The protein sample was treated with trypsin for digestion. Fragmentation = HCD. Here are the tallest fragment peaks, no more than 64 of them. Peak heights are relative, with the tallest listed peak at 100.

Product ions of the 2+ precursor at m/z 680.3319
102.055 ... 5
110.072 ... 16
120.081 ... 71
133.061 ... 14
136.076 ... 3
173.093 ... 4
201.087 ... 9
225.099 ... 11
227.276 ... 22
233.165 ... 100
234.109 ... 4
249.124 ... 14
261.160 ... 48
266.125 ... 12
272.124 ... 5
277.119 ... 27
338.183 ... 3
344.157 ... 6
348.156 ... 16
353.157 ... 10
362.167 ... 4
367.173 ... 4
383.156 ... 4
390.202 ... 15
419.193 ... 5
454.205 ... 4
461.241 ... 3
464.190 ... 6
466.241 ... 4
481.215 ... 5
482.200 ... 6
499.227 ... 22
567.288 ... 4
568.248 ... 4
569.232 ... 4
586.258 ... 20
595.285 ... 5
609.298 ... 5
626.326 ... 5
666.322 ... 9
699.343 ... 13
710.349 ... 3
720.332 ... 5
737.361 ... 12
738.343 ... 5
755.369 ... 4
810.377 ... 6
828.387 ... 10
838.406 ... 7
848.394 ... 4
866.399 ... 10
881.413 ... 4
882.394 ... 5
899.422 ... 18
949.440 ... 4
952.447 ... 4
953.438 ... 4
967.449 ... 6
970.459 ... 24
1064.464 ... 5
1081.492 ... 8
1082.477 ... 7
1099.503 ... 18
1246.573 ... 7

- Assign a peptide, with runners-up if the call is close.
  IFEAAELSHQTN
Posterior probability: 99%

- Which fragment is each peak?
  102.055 (immonium E); 110.072 (immonium H); 120.081 (immonium F); 133.061 (y1); 173.093 (int EA-CO); 201.087 (int EA); 225.099 (int SH); 233.165 (a2); 234.109 (y2); 249.124 (int FE-CO); 261.160 (b2); 266.125 (int HQ); 272.124 (int EAA); 277.119 (int FE); 338.183 (int LSH); 344.157 (y3-H2O); 348.156 (int FEA); 353.157 (int SHQ); 362.167 (y3); 367.173 (int HQT); 390.202 (b3); 419.193 (int FEAA); 454.205 (int SHQT); 461.241 (b4); 466.241 (int LSHQ); 481.215 (y4-H2O); 482.200 (y4-NH3); 499.227 (y4); 568.248 (y5-H2O); 569.232 (y5-NH3); 586.258 (y5); 699.343 (y6); 810.377 (y7-H2O); 828.387 (y7); 881.413 (y8-H2O); 882.394 (y8-NH3); 899.422 (y8); 952.447 (y9-H2O); 953.438 (y9-NH3); 970.459 (y9); 1081.492 (y10-H2O); 1082.477 (y10-NH3); 1099.503 (y10); 1246.573 (y11)

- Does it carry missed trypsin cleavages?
  Zero missed sites.

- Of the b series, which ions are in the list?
  b2, b3 and b4.

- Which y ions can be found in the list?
  y1, y2, y3, y4, y5, y6, y7, y8, y9, y10 and y11.